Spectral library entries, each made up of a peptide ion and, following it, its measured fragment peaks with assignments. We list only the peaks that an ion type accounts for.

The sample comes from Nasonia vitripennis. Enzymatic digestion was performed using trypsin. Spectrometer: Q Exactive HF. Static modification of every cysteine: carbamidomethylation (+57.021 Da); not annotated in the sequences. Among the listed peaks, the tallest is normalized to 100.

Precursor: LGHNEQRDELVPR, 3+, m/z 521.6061
<pre>
110.071|39 imm. H
167.092|5 int. GH-CO
171.113|3 b2+
175.118|7 y1+
195.087|17 int. GH
252.108|5 int. HN
255.145|9 y2-NH3+
272.171|12 y2+
290.160|5 b3-H2O+
308.171|14 b3+
371.238|7 y3+
464.903|65 y11+++
483.910|27 y12+++
484.322|8 y4+
506.780|27 y8++
515.599|6 prec-H2O+++
515.931|8 prec-NH3+++
540.247|5 b9++
571.301|21 y9++
613.365|7 y5+
619.806|8 y10-NH3++
628.322|100 y10++
696.851|21 y11++
725.360|32 y12++
728.396|6 y6+
</pre>
Match probability: 99%

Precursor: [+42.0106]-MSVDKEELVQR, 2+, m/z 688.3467
<pre>
101.071|12 imm. Q
102.055|14 imm. E
146.063|23 a1+
159.113|35 int. SV-CO
174.059|30 b1+
175.119|47 y1+
187.108|19 int. SV
243.080|15 b2-H2O+
244.129|24 int. DK
261.090|55 b2+
302.135|25 int. SVD
303.178|20 y2+
342.148|28 b3-H2O+
402.246|19 y3+
451.259|33 y7++
508.773|36 y8++
515.332|29 y4+
558.311|16 y9++
601.822|59 y10++
644.375|52 y5+
679.344|27 prec-H2O++
679.846|27 prec-H2O++ M+1
680.346|36 prec-H2O++ M+2
773.416|83 y6+
901.513|44 y7+
1016.537|100 y8+
1115.602|12 y9+
1202.632|22 y10+
</pre>
Match probability: 99%

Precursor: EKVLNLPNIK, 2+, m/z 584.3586
<pre>
84.081|21 imm. K-NH3
86.097|100 imm. L/I
102.055|15 a1+
129.102|80 y1-H2O+
130.086|11 y1-NH3+
147.113|26 y1+
240.134|62 b2-H2O+
258.144|13 b2+
339.202|22 b3-H2O+
357.213|28 b3+
471.292|52 y4+
575.353|19 prec-H2O++
698.420|29 y6+
811.502|48 y7+
910.571|42 y8+
</pre>
Match probability: 99%

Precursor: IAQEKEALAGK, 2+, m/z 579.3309
<pre>
84.045|11 imm. E-H2O
84.081|51 imm. K-NH3
86.097|50 imm. L/I
101.071|41 imm. Q
129.102|100 y1-H2O+
130.085|7 y1-NH3+
147.112|32 y1+
157.133|28 a2+
185.128|20 b2+
204.134|29 y2+
275.169|8 y3+
459.292|8 y5+
478.262|24 y9-H2O++
478.753|40 y9-NH3++
487.264|11 y9++
522.788|62 y10++
570.322|7 b5+
588.332|9 y6+
716.424|21 y7+
845.461|20 y8+
</pre>
Match probability: 99%